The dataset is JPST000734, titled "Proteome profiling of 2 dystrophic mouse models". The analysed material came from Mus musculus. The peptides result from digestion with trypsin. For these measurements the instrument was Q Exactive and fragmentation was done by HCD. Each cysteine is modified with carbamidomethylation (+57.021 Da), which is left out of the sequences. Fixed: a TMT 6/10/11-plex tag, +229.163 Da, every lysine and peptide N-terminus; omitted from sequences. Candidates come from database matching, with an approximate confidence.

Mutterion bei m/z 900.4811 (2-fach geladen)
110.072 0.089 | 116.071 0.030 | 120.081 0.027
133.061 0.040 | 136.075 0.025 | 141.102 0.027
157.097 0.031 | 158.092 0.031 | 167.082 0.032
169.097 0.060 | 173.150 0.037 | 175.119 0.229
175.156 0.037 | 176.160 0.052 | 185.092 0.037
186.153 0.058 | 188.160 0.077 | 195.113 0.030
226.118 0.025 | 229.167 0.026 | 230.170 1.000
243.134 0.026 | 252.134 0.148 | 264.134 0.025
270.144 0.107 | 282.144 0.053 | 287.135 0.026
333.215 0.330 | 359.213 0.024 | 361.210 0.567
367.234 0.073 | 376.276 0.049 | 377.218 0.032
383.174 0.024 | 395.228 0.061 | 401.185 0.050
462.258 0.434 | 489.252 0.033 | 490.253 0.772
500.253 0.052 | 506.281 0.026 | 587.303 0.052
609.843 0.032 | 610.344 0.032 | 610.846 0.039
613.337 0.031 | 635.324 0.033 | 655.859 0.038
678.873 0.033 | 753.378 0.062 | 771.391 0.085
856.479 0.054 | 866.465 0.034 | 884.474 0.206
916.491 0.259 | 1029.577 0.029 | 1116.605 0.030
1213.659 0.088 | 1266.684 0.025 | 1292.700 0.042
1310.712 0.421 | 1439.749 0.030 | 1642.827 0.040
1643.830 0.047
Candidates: {"MEPPSIPATMVLER": "firm, 99%"}
Mods: only the fixed ones; Chemical formula: C76[13C]4H135N18[15N]O23S2; Intensity explained: 84%; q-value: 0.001; Protein's organism: Mus musculus; Precursor neutral mass: 1798.948 Da
Marked peaks:
internal PA-CO: 141.102
internal PS-CO: 157.097
y1-NH3: 158.092
internal PS-H2O: 167.082
internal PA: 169.097
y1: 175.119
internal PS: 185.092
internal PP: 195.113
tag ion: 230.170
internal LE: 243.134
internal PAT-H2O: 252.134
internal PPS-H2O: 264.134
internal PAT: 270.144
internal PPS: 282.144
y2-NH3: 287.135
a1: 333.215
b1: 361.210
internal PPSI: 395.228
internal PATM: 401.185
a2: 462.258
b2: 490.253
internal PATMV: 500.253
y9-H2O²⁺: 506.281
b3: 587.303
internal PATMVL: 613.337
y12²⁺: 655.859
b5-H2O: 753.378
b5: 771.391
a6: 856.479
b6-H2O: 866.465
b6: 884.474
y8: 916.491
y9: 1029.577
y10: 1116.605
y11: 1213.659
y12-H2O: 1292.700
y12: 1310.712
y13: 1439.749